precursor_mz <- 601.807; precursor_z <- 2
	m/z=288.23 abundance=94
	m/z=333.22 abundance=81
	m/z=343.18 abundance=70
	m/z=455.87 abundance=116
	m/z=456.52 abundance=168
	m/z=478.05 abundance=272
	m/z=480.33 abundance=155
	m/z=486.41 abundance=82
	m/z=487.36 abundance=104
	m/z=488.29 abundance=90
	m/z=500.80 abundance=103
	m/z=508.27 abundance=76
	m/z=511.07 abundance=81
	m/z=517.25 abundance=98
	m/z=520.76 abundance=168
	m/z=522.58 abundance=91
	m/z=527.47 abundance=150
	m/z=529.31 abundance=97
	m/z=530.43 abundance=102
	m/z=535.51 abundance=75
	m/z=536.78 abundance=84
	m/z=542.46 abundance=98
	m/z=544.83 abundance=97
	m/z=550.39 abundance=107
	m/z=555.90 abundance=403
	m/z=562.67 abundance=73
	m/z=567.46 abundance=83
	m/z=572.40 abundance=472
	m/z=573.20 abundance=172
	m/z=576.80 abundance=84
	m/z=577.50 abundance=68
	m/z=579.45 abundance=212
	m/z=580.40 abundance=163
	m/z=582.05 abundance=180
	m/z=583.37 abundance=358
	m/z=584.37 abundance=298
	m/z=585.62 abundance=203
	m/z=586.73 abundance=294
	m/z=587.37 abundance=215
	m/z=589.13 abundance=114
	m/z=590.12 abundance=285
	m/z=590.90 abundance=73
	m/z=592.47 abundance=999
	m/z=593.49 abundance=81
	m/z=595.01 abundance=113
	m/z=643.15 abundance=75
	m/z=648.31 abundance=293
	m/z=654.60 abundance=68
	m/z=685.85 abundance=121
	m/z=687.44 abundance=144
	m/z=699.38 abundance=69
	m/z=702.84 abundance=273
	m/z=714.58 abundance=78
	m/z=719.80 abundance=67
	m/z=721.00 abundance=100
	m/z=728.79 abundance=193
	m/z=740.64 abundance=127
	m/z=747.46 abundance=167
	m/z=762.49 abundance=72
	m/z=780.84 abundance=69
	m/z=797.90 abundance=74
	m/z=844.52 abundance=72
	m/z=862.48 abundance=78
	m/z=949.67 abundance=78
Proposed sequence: [Carbamyl]-AIDLVDEAASR
Assignment confidence: 0.50
Also possible: -
Matched peaks: 592.47 -> parent-18^2+, 648.31 -> y6, 747.46 -> y7, 544.83 -> y10^2+, 333.22 -> y3, 343.18 -> b3

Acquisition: Material from Acidithiobacillus caldus was analysed. Reference proteome of the acidophilic sulfur-oxidising bacterium Acidithiobacillus caldus grown axenically in continuous culture, part of a biomining project studying planktonic and biofilm cells of single and mixed acidophile cultures on chalcopyrite. Sample details: strain: DSM 8584; genome: GCF_000175575.2; setting: axenic continuous culture, 38 °C; medium: Mackintosh basal salt medium with 5 mM potassium tetrathionate, pH 2.0. Proteins were subjected to digestion with trypsin. The instrument was LTQ Orbitrap Elite, and the fragmentation method was CID. Fragment masses are of low resolution, good to about 0.5 m/z.